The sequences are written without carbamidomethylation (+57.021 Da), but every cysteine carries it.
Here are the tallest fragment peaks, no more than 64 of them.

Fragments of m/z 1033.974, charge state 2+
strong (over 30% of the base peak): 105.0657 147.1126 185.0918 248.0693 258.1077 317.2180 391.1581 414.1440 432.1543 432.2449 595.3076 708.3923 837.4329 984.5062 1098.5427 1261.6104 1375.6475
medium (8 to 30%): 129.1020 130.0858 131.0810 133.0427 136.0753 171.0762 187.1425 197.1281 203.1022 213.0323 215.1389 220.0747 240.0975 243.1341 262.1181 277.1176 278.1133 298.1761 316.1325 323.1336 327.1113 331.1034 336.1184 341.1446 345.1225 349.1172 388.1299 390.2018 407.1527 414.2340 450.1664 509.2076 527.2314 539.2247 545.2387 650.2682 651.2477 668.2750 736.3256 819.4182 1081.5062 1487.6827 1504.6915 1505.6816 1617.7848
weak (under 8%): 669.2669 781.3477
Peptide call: SCTTLENYNFELYDGLK (confidence 99%)
Mods: only the fixed ones
Molecular formula: C91H135N21O32S
Calculated mass: 2065.9303 Da
Bond coverage: 14 of 16
Neutral mass: 2065.933 Da
Order taken from the database: S1-C2, G15-L16
What each peak is: 147.1126 y1+, 317.2180 y3+, 432.2449 y4+, 595.3076 y5+, 708.3923 y6+, 837.4329 y7+, 984.5062 y8+, 1098.5427 y9+, 1261.6104 y10+, 1375.6475 y11+, 1504.6915 y12+, 1617.7848 y13+, 248.0693 b2+, 349.1172 b3+, 450.1664 b4+, 129.1020 y1-H2O+, 130.0858 y1-NH3+, 414.2340 y4-H2O+, 819.4182 y7-H2O+, 331.1034 b3-H2O+, 432.1543 b4-H2O+, 545.2387 b5-H2O+, 220.0747 a2+, 185.0918 internal TT-H2O, 187.1425 internal TL-CO, 197.1281 internal TL-H2O, 203.1022 internal TT, 215.1389 internal TL, 243.1341 internal LE, 262.1181 internal NF, 277.1176 internal FE, 278.1133 internal NY, 336.1184 internal YDG, 390.2018 internal FEL, 391.1581 internal NFE, 407.1527 internal ENY, 539.2247 internal NYNF, 133.0427 C(cam) immonium, 136.0753 Y immonium

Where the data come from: Enzyme: trypsin. Data were collected on Orbitrap Fusion Lumos.